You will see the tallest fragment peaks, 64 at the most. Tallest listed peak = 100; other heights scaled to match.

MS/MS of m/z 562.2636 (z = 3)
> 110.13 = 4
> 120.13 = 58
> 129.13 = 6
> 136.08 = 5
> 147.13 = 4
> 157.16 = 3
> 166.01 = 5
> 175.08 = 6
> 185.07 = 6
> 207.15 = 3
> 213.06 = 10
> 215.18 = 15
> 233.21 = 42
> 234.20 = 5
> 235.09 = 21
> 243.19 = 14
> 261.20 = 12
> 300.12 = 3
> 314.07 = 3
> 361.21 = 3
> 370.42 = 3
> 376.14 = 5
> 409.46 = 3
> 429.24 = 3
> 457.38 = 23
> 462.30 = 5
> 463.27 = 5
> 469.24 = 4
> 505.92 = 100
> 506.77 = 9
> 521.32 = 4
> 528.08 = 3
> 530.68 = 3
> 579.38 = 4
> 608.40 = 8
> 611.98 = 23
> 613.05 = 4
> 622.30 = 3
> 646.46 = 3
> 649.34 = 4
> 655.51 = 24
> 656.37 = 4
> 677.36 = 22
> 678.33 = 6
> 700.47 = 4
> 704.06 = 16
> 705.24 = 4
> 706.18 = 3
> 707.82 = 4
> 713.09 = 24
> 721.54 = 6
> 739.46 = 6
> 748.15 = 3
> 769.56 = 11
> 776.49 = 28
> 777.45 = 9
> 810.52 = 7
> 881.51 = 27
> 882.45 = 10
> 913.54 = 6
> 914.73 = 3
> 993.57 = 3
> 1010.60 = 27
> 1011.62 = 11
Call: FLDSPDPHVDVC(+57.02)QR (confidence 99%)
Modified residues: carbamidomethylation on C12; Precursor mass error: +0.9 ppm; Bonds covered: 8 of 13; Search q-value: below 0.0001; Protein: Uncharacterized protein (TGME49_253140, S8F7L6); Location: 1117-1130; Species: Toxoplasma gondii; Observed mass: 1683.769 Da; Stretches of unproven order: S4-D6, D10-Q13
Explained peaks: y8²⁺ 505.92 | Imm-F 120.13 | a2 233.21 | y6 776.49 | y8 1010.60 | y11²⁺ 655.51 | y12²⁺ 713.09 | y7²⁺ 457.38 | y10²⁺ or b11²⁺ 611.98 | y5 677.36 | y12-H2O²⁺ 704.06 | b2-H2O 243.19 | b2 261.20 | y13²⁺ 769.56 | y8 M+1 1011.62 | y6 M+1 777.45 | y7 913.54 | y1 175.08 | y5 M+1 678.33 | Imm-H 110.13 | y7 M+1 914.73 | y1-H2O 157.16

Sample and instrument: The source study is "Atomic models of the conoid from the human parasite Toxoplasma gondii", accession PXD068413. Sample origin: Toxoplasma gondii. Protease for the digest: trypsin. Instrument used: Orbitrap Eclipse. Low-resolution MS/MS; allow 0.5 m/z on fragment masses.